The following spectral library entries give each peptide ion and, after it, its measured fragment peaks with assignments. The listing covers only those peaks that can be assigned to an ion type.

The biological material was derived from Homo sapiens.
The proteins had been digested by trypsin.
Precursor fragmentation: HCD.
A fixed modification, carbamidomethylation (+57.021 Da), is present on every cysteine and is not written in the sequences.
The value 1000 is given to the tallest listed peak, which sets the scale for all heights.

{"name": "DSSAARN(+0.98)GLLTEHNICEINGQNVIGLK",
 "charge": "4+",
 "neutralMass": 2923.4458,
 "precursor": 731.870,
 "peak_list": [[317.218,1000,"y3"],[430.302,805,"y4"],[703.300,696,"b7"],[734.346,685,"b14^2"],[1216.584,609,"b12"],[588.273,430,"b6"],[677.323,382,"b13^2"],[643.415,373,"y6"],[260.196,292,"y2"],[986.488,276,"b10"],[873.407,252,"b9"],[942.537,243,"y9"],[529.372,239,"y5"],[300.130,234,"internal NGQ"],[286.139,224,"internal N(+0.98)GL"],[482.201,220,"internal TEHN"],[285.156,166,"internal ING"],[368.157,153,"internal TEH"],[668.321,150,"b13-H2O^2"],[1188.589,148,"a12"],[1087.538,139,"b11"]]}
Estimated probability: 99%

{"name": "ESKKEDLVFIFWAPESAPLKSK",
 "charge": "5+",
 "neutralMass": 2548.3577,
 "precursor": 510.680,
 "peak_list": [[478.775,1000,"y9^2"],[120.081,880,"immonium F"],[159.092,648,"immonium W"],[319.519,396,"y9^3"],[129.103,261,"y1-H2O"],[730.446,222,"y7"],[199.108,203,"internal PE-CO"],[227.103,180,"internal PE"],[572.377,176,"y5"],[233.165,149,"internal FI-CO"],[514.295,143,"y10^2"],[529.781,125,"b9-H2O^2"],[859.494,120,"y8"],[102.056,114,"a1"],[234.145,113,"y2"],[586.323,108,"b10-H2O^2"],[668.861,86,"b11^2"],[261.161,85,"internal FI"],[956.541,81,"y9"],[334.155,68,"internal FW"],[339.239,68,"internal PLK"],[247.144,67,"internal VF"],[421.243,65,"y8-H2O^2"],[362.240,64,"y3"],[219.149,60,"internal VF-CO"],[1076.560,59,"b9"],[314.135,52,"internal PES"],[659.856,50,"b11-H2O^2"],[147.113,49,"y1"],[643.414,49,"y6"],[286.693,48,"y5^2"],[469.770,45,"y9-H2O^2"],[385.172,39,"internal APES"],[929.492,28,"b8"]]}
Estimated probability: 99%

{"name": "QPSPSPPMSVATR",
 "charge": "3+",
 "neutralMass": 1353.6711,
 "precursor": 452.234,
 "peak_list": [[533.310,1000,"y5"],[479.229,876,"b5-H2O"],[175.120,710,"y1"],[347.206,587,"y3"],[761.397,353,"y7"],[664.353,308,"y6"],[429.732,278,"y8^2"],[497.239,273,"b5"],[446.277,234,"y4"],[159.114,115,"internal SV-CO"],[208.109,108,"b2-H2O"],[420.724,106,"y8-H2O^2"],[167.083,102,"internal PS-H2O"],[158.094,84,"y1-NH3"],[157.098,81,"internal PS-CO"],[646.340,66,"y6-H2O"],[381.205,60,"y7^2"],[209.095,56,"b2-NH3"],[226.120,54,"b2"],[185.094,53,"internal PS"],[187.109,49,"internal SV"]]}
Estimated probability: 99%

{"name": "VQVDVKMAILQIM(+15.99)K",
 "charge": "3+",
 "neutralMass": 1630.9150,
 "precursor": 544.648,
 "peak_list": [[228.135,1000,"b2"],[129.103,928,"y1-H2O"],[648.374,503,"y5"],[963.539,445,"y8"],[702.901,436,"y12^2"],[211.108,426,"b2-NH3"],[832.497,422,"y7"],[294.148,388,"y2"],[758.424,323,"y13-NH3^2"],[899.542,315,"y8-CH4SO"],[535.292,314,"y4"],[407.233,275,"y3"],[595.854,274,"y10^2"],[768.501,263,"y7-CH4SO"],[670.904,231,"y12-CH4SO^2"],[147.113,197,"y1"],[546.319,197,"y9^2"],[761.460,195,"y6"],[584.377,187,"y5-CH4SO"],[228.169,174,"internal VK"],[653.374,169,"y11^2"],[327.202,149,"b3"],[518.268,134,"y4-NH3"],[230.151,128,"y2-CH4SO"],[442.232,123,"b4"],[563.852,122,"y10-CH4SO^2"],[130.086,116,"y1-NH3"],[215.103,112,"internal VD"],[242.150,110,"internal LQ"],[200.140,106,"a2"],[1091.632,106,"y9"],[697.466,103,"y6-CH4SO"],[314.172,98,"internal VDV"],[541.295,98,"b5"],[517.280,96,"y4-H2O"]]}
Estimated probability: 99%